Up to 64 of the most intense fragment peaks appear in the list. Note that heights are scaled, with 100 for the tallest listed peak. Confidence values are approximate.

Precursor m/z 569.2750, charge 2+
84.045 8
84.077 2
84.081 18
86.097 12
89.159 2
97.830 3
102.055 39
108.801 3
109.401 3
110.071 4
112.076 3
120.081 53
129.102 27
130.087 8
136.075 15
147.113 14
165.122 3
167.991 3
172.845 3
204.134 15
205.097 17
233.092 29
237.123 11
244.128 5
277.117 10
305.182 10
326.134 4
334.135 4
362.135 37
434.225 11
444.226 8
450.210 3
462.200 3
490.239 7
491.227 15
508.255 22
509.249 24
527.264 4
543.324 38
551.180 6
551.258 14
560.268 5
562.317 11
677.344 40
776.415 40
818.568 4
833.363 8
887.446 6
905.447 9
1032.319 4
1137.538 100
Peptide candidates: {"(+27.99)-GFEVDKETGK": 0.85}
Mods: formylation on the N-terminus; Molecular formula: C49H76N12O19; Matched intensity: 71%; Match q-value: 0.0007; Observed mass: 1136.535 Da; Stretches of unproven order: G1-F2
Explained peaks:
mz,ion
147.113,y1
204.134,y2
305.182,y3
434.225,y4
562.317,y5
677.344,y6
776.415,y7
905.447,y8
233.092,b2
362.135,b3
833.363,b7
129.102,y1-H2O
130.087,y1-NH3
887.446,y8-H2O
444.226,y8-H2O 2+
205.097,a2
334.135,a3
560.268,precursor-H2O 2+
1137.538,precursor
244.128,internal DK
277.117,internal FE
84.045,imm E-H2O
84.081,imm K-NH3
102.055,imm E
120.081,imm F

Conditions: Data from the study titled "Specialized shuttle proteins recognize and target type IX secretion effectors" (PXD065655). The sample comes from Flavobacterium johnsoniae. Digestion: trypsin. Instrument used: Q Exactive Plus. Fragment m/z values are singly charged equivalents where a charge could be assigned, and as recorded otherwise.